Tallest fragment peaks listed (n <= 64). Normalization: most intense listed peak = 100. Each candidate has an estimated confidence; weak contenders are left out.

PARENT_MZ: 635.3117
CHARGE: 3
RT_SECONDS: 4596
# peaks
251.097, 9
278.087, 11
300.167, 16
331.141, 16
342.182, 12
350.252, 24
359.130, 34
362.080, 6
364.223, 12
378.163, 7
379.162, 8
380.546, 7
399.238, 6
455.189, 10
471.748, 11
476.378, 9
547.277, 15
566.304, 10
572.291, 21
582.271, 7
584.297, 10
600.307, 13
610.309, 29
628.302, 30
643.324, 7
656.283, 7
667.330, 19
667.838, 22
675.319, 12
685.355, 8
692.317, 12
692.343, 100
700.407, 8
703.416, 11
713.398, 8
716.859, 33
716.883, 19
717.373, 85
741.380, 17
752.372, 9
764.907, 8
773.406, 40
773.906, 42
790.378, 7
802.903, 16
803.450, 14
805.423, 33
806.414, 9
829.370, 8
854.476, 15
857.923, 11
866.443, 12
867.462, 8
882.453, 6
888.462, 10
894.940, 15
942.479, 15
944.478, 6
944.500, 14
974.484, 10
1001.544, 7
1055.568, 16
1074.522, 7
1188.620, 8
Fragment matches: a3 at 331.141, b3 at 359.130, internal VDY at 378.163, internal WIV at 399.238, y8++ at 471.748, y11++ at 667.330, y11++ isotope at 667.838, y6-NH3 at 675.319, y6 at 692.343, y12++ at 716.859, y13++ at 773.406, y13++ isotope at 773.906, y7 at 805.423, y14-NH3++ at 857.923, y14++ at 866.443, y15++ at 894.940, y8 at 942.479, y9 at 1055.568
Leading candidate: DGWIVDYIHIFGQGQR
Certainty: 0.99
Next best: none close
Formula: C88H126N24O24 | Calculated mass: 1902.9377 Da | Bond coverage: 9 of 15 | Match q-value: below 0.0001 | Measured neutral mass: 1902.913 Da | Order taken from the database: D6-Y7, F11-R16

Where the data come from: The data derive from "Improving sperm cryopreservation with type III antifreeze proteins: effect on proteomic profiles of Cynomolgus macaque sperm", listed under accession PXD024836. Sample details: organism: Macaca fascicularis; material: sperm. Enzyme used for proteolysis: trypsin. The experiment used timsTOF Pro as its mass spectrometer.